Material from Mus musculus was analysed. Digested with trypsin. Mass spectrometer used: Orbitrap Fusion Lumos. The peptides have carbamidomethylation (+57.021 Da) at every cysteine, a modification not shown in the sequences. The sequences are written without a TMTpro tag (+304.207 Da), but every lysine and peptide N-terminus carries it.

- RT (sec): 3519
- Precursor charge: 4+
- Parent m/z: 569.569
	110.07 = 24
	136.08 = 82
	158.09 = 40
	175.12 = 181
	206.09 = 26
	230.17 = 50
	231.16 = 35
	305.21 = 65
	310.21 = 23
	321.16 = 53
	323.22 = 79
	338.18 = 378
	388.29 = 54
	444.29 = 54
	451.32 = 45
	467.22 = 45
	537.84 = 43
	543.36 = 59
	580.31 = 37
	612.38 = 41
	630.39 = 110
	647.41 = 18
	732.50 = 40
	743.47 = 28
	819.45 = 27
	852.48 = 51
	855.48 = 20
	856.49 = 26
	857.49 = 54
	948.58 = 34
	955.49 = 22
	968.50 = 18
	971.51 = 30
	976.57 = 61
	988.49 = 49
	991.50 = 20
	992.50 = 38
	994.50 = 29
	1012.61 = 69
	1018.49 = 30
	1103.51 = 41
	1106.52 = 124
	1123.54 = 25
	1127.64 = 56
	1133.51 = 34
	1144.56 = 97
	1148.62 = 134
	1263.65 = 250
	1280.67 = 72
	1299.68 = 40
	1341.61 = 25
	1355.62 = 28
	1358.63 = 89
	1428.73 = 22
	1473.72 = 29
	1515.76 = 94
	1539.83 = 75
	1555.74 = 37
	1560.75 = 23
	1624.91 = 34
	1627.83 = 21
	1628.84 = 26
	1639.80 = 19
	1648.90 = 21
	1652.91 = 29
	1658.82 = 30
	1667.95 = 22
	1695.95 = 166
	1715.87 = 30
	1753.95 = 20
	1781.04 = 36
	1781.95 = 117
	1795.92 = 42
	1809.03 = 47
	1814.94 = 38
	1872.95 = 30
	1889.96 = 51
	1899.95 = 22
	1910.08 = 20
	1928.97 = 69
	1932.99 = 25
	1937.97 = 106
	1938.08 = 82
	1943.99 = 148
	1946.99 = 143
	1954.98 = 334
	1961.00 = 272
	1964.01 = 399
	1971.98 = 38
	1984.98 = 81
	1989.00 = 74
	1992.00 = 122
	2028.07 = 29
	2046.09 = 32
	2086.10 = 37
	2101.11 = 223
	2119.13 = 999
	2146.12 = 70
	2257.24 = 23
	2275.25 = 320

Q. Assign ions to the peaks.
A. y(2) 338.18; p 2275.25; b(9) 1263.65; y(1) 175.12; b(10) 1695.95; b(8) 1148.62; b(3)-NH3 630.39; y(10) 1515.76; imm(Y) 136.08; b(12) 1938.08; y(5) 1012.61; cleaved tag 305.21; b(6) 976.57; b(2)-NH3 543.36; y(6) 1127.64; y(2)-NH3 321.16; b(11) 1809.03; y(3) 467.22; y(8) 1299.68; y(1)-NH3 158.09; y(13) 1814.94; y(4) 580.31; a(11) 1781.04; b(1)++ 231.16; a(6) 948.58; y(12) 1715.87; b(4)-NH3 743.47; y(11) 1628.84; y(9) 1428.73; a(10) 1667.95; a(12) 1910.08; b(3) 647.41

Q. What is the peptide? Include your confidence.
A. RVSISEGDDKIEYR
Assignment confidence: firm, 99%

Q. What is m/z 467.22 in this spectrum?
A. m/z 467.22: y(3), the last 3 residues (EYR), charge 1+.

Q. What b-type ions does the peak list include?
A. b1, b3, b6, b8, b9, b10, b11 and b12.

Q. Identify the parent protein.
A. rRNA 2'-O-methyltransferase fibrillarin (Fbl, P35550), residues 128 to 141.